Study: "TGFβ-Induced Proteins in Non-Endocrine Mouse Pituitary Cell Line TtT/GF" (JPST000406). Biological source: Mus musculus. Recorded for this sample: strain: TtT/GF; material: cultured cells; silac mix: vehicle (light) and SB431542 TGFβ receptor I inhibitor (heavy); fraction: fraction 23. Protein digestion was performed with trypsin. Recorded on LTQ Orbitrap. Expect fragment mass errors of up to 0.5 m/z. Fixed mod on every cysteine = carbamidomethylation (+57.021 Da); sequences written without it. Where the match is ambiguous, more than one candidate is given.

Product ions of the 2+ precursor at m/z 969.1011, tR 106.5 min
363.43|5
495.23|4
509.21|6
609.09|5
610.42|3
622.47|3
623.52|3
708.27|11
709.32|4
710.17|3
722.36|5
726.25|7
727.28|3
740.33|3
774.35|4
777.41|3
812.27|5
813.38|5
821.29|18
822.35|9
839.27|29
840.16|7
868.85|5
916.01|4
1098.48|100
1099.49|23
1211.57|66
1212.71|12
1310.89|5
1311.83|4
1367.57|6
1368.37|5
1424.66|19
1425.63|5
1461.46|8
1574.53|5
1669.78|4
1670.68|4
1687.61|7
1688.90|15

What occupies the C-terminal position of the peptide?
K = lysine.

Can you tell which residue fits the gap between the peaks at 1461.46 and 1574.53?
Peak-to-peak difference 113.07; matches leucine or isoleucine (L/I), residue mass 113.08.

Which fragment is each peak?
1098.48: y10, 1211.57: y11, 839.27: b9, 1099.49: y10 13C, 1424.66: y14, 821.29: b9-18, 1212.71: y11 13C, 708.27: b8-18, 1461.46: b15, 1687.61: b17, 840.16: b9 13C, 726.25: b8, 1367.57: y13, 1368.37: y13 13C, 1574.53: b16, 812.27: y16^2, 609.09: b7-18, 868.85: y17^2, 1425.63: y14 13C, 1669.78: b17-18, 774.35: y7, 495.23: b5-18, 727.28: b8 13C

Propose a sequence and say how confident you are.
VTIAQGGVLPNIQAVLLPK(+6)
Estimated probability: 0.99